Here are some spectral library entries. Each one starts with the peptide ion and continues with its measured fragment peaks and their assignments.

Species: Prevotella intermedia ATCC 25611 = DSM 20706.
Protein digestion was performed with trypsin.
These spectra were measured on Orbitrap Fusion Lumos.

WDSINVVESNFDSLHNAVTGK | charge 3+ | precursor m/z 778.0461
(120.081 134) Imm-F
(129.102 196) y1-H2O
(130.065 363)
(132.081 142)
(136.076 147)
(147.113 172) y1
(159.092 1000) Imm-W
(170.060 290)
(173.128 216) internal-SI-CO
(186.124 475) y2-H2O
(201.124 248) internal-SI
(202.085 153)
(204.134 368) y2
(214.119 500) internal-NV
(228.134 151) internal-IN
(229.118 185) internal-VE
(249.160 151)
(276.167 322)
(285.087 689)
(298.140 123)
(302.114 585) b2
(305.182 871) y3
(313.187 210) internal-NVV
(315.167 331) internal-SIN
(354.109 385)
(371.135 407) b3-H2O
(372.119 212)
(389.146 640) b3
(404.251 191) y4
(414.235 210) internal-SINV
(430.194 170) internal-DSIN
(456.224 174)
(457.209 142)
(475.288 175) y5
(529.262 173)
(589.331 398) y6
(599.247 258) b5-NH3
(601.331 220)
(651.826 135) y12^2
(695.341 423) y13^2
(698.316 219) b6-NH3
(715.341 133) b6
(726.389 610) y7
(750.857 218) y14-H2O^2
(759.862 446) y14^2
(784.438 186)
(809.396 691) y15^2
(839.474 192) y8
(858.931 222) y16^2
(915.951 245) y17^2
(926.504 436) y9
(941.962 121)
(1041.531 508) y10
(1068.603 488)
(1085.501 143)
(1188.597 347) y11
(1214.541 205)
(1302.638 218) y12
(1313.609 151)
(1389.671 491) y13
(1500.701 132) y14-H2O
(1501.698 149) y14-NH3
(1518.712 455) y14
(1617.781 302) y15
ID confidence: 99%

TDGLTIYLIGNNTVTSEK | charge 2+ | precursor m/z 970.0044
(136.076 57) Imm-Y
(143.118 47)
(147.113 63) y1
(187.144 80) internal-LT-CO
(197.128 53) internal-LT-H2O
(215.139 138) internal-LT
(217.082 169) b2
(249.160 59) internal-IY-CO
(254.150 138) internal-GLT-H2O
(258.145 63) y2-H2O
(272.160 104) internal-GLT
(274.103 510) b3
(276.155 48) y2
(277.155 114) internal-IY
(286.140 60) internal-DGL
(341.182 101)
(357.141 90)
(359.193 188) a4
(363.188 185) y3
(367.234 85)
(369.177 181) b4-H2O
(378.203 117) internal-TIY
(387.162 49) internal-GNNT
(387.188 185) b4
(390.239 47) internal-IYL
(442.230 75)
(452.214 201)
(455.251 50)
(460.241 62) a5
(464.236 479) y4
(468.220 65)
(470.225 457) b5-H2O
(473.277 48)
(482.262 72)
(488.235 161) b5
(491.287 74) internal-LTIY
(538.288 76)
(555.313 87)
(563.304 180) y5
(565.299 103)
(573.325 49) a6
(583.309 234) b6-H2O
(601.319 99) b6
(633.288 105)
(664.350 137) y6
(728.360 57)
(746.372 184) b7-H2O
(764.383 71) b7
(778.396 119) y7
(859.454 98) b8-H2O
(892.438 167) y8
(931.449 65) y9-H2O
(932.438 102) y9-NH3
(949.459 1000) y9
(1045.524 59) y10-NH3
(1062.543 549) y10
(1175.627 360) y11
(1321.673 72) y12-NH3
(1338.691 498) y12
(1339.693 535) y12 13C
(1451.774 109) y13
(1452.776 151) y13 13C
(1552.820 83) y14
(1553.825 114) y14 13C
ID confidence: 99%

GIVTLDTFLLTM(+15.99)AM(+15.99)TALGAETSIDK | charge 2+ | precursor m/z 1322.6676
(106.097 52)
(109.596 48)
(134.974 78)
(138.834 80)
(138.913 71)
(139.514 63)
(140.850 78)
(143.117 153) a2
(163.659 85)
(171.113 294) b2
(178.247 466)
(201.124 147) internal-VT
(225.160 106)
(227.942 84)
(227.983 100)
(249.123 129) internal-TF
(262.140 242) y2
(330.167 175) internal-TLD
(346.142 122) internal-DTF-H2O
(353.218 335) b4-H2O
(364.152 142) internal-DTF
(367.234 137)
(371.229 261) b4
(375.223 120) y3
(419.229 107)
(429.235 195) internal-VTLD
(462.256 242) y4
(466.302 266) b5-H2O
(470.227 98)
(477.235 109) internal-LDTF
(563.304 256) y5
(590.317 127)
(601.326 98)
(647.341 120)
(673.355 201)
(692.347 359) y6
(700.383 112) b7
(716.360 158)
(730.378 113)
(763.384 237) y7
(804.193 115)
(820.405 1000) y8
(829.446 263) b8-H2O
(847.451 196) b8
(933.488 552) y9
(942.528 221) b9-H2O
(960.536 156) b9
(1004.526 232) y10
(1105.575 328) y11
(1188.608 180) y12-CH4SO
(1217.580 103)
(1252.605 110) y12
(1259.647 283) y13-CH4SO
(1342.690 157)
(1384.240 111)
(1406.676 198) y14-CH4SO
(1443.735 189)
(1507.727 499) y15-CH4SO
(1556.821 240)
(1571.728 330) y15
(1620.814 499) y16-CH4SO
(1685.823 200)
(1733.900 131) y17-CH4SO
ID confidence: 90%

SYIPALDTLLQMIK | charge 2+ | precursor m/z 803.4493
(115.789 41)
(129.102 60) y1-H2O
(135.645 40)
(136.076 49) Imm-Y
(141.102 229) internal-PA-CO
(147.113 111) y1
(165.058 49)
(169.097 368) internal-PA
(194.293 49)
(197.084 58)
(223.108 1000) a2
(251.103 922) b2
(260.196 78) y2
(270.530 59)
(282.181 137) internal-IPA
(347.362 61)
(364.188 68) b3
(391.237 76) y3
(397.210 170) internal-PALD
(404.182 70)
(480.246 89)
(498.257 67) internal-PALDT
(519.296 93) y4
(593.331 105)
(611.341 117) internal-PALDTL
(621.861 409) y11^2
(632.382 196) y5
(724.423 141)
(745.465 112) y6
(846.510 209) y7
(852.480 118)
(961.538 295) y8
(983.526 117)
(1074.623 365) y9
(1089.825 65)
(1145.661 324) y10
(1242.713 946) y11
(1370.296 65)
ID confidence: 99%

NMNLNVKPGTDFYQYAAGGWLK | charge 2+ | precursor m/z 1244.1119
(117.864 60)
(123.384 73)
(129.102 203) y1-H2O
(140.391 58)
(142.393 58)
(147.113 91) y1
(159.092 148) Imm-W
(178.248 178)
(190.778 72)
(200.140 76) internal-NL-CO
(206.078 78)
(206.182 79)
(224.062 72)
(228.134 220) internal-NL
(246.091 445) b2
(260.197 149) y2
(317.596 89)
(342.177 100) internal-NLN
(342.213 117) internal-NVK
(360.134 510) b3
(370.312 89)
(371.155 96) internal-PGTD
(445.223 120) a4
(473.218 253) b4
(503.298 143) y4
(518.226 131) internal-PGTDF
(560.319 249) y5
(570.233 148) b5-NH3
(587.260 141) b5
(631.358 220) y6
(652.274 151)
(669.302 195) b6-NH3
(686.329 352) b6
(702.394 205) y7
(749.306 110)
(781.680 90)
(809.357 104)
(865.457 167) y8
(993.516 126) y9
(1064.179 89)
(1197.442 99)
(1201.921 96)
(1213.166 99)
(1303.639 167) y11
(1419.682 106)
(1576.740 123) y14
(1673.794 1000) y15
(1801.894 239) y16
ID confidence: 99%

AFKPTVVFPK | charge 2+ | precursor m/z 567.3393
(84.080 69) Imm-K-NH3
(86.096 173)
(104.052 57)
(110.071 36)
(120.081 179) Imm-F
(129.102 1000) y1-H2O
(130.086 41) y1-NH3
(136.076 127)
(141.102 44)
(147.113 94) y1
(171.113 55)
(175.119 36)
(183.149 46)
(191.118 156) a2
(199.108 35)
(211.144 28)
(226.155 51) y2-H2O
(229.118 38)
(244.166 341) y2
(247.110 93)
(275.105 39)
(276.171 106)
(280.166 29) internal-PTV-H2O
(283.144 98)
(298.176 54) internal-PTV
(311.139 40)
(338.182 63)
(369.250 34)
(374.204 44) y3-NH3
(391.234 123) y3
(394.240 54) y7^2
(397.245 136) internal-PTVV
(449.775 42) y8-NH3^2
(458.287 166) y8^2
(490.303 50) y4
(502.263 46)
(502.761 111)
(503.330 79)
(516.318 75)
(526.302 63)
(544.313 121) internal-PTVVF
(547.272 91)
(619.304 28)
(632.373 66)
(658.306 33)
(672.409 61) y6-H2O
(678.357 89)
(690.419 37) y6
(729.338 36)
(744.446 28)
(747.400 229)
(787.471 711) y7
(789.404 31)
(806.415 51)
(822.398 50)
(857.382 31)
(858.385 78)
(859.400 38)
(890.514 39) b8
(907.463 128)
(915.566 93) y8
(1001.438 47)
(1004.513 65)
(1020.399 37)
ID confidence: 99%